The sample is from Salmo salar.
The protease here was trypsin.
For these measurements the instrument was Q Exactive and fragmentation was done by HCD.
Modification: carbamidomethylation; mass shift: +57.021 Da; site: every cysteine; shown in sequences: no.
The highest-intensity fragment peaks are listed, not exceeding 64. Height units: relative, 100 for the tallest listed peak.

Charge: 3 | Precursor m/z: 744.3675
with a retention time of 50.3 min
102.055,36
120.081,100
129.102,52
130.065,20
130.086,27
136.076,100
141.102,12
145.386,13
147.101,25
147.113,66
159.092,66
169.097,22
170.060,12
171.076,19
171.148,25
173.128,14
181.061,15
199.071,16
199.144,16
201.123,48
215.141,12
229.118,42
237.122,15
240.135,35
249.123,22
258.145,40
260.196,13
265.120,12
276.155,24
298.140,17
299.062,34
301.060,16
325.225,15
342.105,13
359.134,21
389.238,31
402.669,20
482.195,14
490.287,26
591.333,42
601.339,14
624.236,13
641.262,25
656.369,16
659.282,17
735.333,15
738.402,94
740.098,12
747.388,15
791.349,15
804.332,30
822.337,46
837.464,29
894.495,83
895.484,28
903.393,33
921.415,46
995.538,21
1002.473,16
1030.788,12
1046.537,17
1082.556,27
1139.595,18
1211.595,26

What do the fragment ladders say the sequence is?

The precursor, m/z 744.3675 with charge state 3+, has neutral mass 2230.081 Da.

y series (read from the C-terminus; start 19.018, water plus a proton):
y1 147.113: +128.095 = K
y2 276.155: +129.042 = E
y3 389.238: +113.083 = L/I
y4 490.287: +101.049 = T
y5 591.333: +101.046 = T
y6 738.402: +147.069 = F
y7 837.464: +99.062 = V
y8 894.495: +57.031 = G
y9 995.538: +101.043 = T
y10 1082.556: +87.018 = S
y11 1211.595: +129.039 = E
Gap between the last y ion and the whole peptide (MH+): 1019.49 = residues not identified by this step

b ladder as read from the N-terminus, with a proton (1.007) as the base:
b(n) 359.134: +358.127 = residues not identified by this step
b(n) 659.282: +300.148 = residues not identified by this step
b(n) 822.337: +163.055 = Y
b(n) 921.415: +99.078 = V

Across the two ladders, b 921.415 to the complement of y 1211.595: 99.09 = V

These steps get as far as [gap 358.127][gap 300.148]YVVESTGVFTTLEK, leaving the gaps open. Leu and Ile weigh the same, so both are written L.

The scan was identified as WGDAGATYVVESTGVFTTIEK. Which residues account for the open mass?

358.127 Da is WGD, whose residues add up to 358.128.
300.148 Da is AGAT, whose residues add up to 300.143.
Total: 2230.079 Da calculated, 2230.081 Da from the precursor.

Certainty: very high, 99%
Identified fragments: 102.055 (Imm-E), 120.081 (Imm-F), 129.102 (y1-H2O), 130.086 (y1-NH3), 136.076 (Imm-Y), 147.113 (y1), 159.092 (Imm-W), 171.148 (internal VV-CO), 199.144 (internal VV), 201.123 (internal VE-CO), 229.118 (internal VE), 237.122 (internal TY-CO), 249.123 (internal FT), 258.145 (y2-H2O), 265.120 (internal TY), 276.155 (y2), 359.134 (b3), 389.238 (y3), 490.287 (y4), 591.333 (y5), 641.262 (b7-H2O), 659.282 (b7), 738.402 (y6), 804.332 (b8-H2O), 822.337 (b8), 837.464 (y7), 894.495 (y8), 903.393 (b9-H2O), 921.415 (b9), 995.538 (y9), 1002.473 (b10-H2O), 1082.556 (y10), 1211.595 (y11)